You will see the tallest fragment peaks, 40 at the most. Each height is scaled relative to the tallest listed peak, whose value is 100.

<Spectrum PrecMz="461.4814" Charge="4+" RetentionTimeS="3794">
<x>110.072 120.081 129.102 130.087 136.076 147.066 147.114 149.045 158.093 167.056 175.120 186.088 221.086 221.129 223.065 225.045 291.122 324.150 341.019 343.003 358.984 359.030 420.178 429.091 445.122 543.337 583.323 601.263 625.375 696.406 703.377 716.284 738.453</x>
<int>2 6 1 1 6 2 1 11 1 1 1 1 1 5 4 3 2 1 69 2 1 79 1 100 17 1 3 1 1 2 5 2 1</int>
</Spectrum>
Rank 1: HWNYDVFNALGLEHK (0.90)
Modifications: none
Formula: C86H119N23O23
Calculated monoisotopic mass: 1841.8849 Da
Mass error: +6.3 ppm
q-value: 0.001
Protein: Large ribosomal subunit protein mL67 (MHR1, Q06630)
Position in protein: 177-191
Species: Saccharomyces cerevisiae
Order not shown by the fragments: H1-W2, V6-A9, G11-H14
Fragment annotation: 120.081 Imm-F, 136.076 Imm-Y, 703.377 y12++, 583.323 y5, 716.284 b5, 696.406 y6, 110.072 Imm-H, 324.150 b2, 129.102 y1-H2O, 147.114 y1, 420.178 b3-H2O, 130.087 y1-NH3, 601.263 b4

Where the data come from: Organism(s): Saccharomyces cerevisiae. Experimental condition: material: mitochondria; genotype: fmp40 deletion; method: Orbitrap Exploris 480, DDA positive mode. The digest was prepared with trypsin. The fragmentation method was HCD.